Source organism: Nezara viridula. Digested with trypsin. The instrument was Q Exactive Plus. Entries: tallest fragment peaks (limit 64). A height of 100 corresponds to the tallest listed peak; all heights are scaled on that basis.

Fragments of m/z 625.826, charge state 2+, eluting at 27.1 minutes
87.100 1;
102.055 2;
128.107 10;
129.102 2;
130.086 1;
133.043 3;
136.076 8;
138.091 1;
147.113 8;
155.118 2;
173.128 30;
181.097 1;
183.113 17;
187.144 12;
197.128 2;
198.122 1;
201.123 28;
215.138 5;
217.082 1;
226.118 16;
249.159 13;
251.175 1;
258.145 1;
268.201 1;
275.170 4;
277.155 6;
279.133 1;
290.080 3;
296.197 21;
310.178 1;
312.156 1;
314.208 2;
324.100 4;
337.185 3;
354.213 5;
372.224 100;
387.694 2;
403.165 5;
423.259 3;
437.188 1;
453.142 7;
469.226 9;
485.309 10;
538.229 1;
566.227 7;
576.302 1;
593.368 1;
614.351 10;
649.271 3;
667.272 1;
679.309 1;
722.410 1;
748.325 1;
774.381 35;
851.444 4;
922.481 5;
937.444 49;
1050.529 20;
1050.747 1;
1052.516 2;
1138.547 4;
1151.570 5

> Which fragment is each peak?
147.113 y1
275.170 y2
372.224 y3
485.309 y4
614.351 y5
774.381 y6
387.694 y6++
937.444 y7
469.226 y7++
1050.529 y8
1151.570 y9
201.123 b2
314.208 b3
129.102 y1-H2O
130.086 y1-NH3
258.145 y2-NH3
354.213 y3-H2O
183.113 b2-H2O
296.197 b3-H2O
173.128 a2
187.144 int. TI-CO
197.128 int. TI-H2O
198.122 int. PQ-CO
215.138 int. TI
226.118 int. PQ
249.159 int. IY-CO
277.155 int. IY
290.080 int. C(+57.02)E
324.100 int. YC(+57.02)
403.165 int. C(+57.02)EI
437.188 int. IYC(+57.02)
453.142 int. YC(+57.02)E
538.229 int. TIYC(+57.02)
566.227 int. IYC(+57.02)E
102.055 E immonium
133.043 C(cam) immonium
136.076 Y immonium

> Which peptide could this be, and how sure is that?
#1 VTIYC(+57.02)EIPQK 99%

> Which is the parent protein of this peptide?
K Homology domain-containing protein (NEZAVI_LOCUS5212, A0A9P0H3T1), residues 844 to 853.

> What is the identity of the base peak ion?
m/z 372.224, ion y3, the last 3 residues (PQK), charge 1+.

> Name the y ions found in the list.
y1, y2, y3, y4, y5, y6, y7, y8 and y9.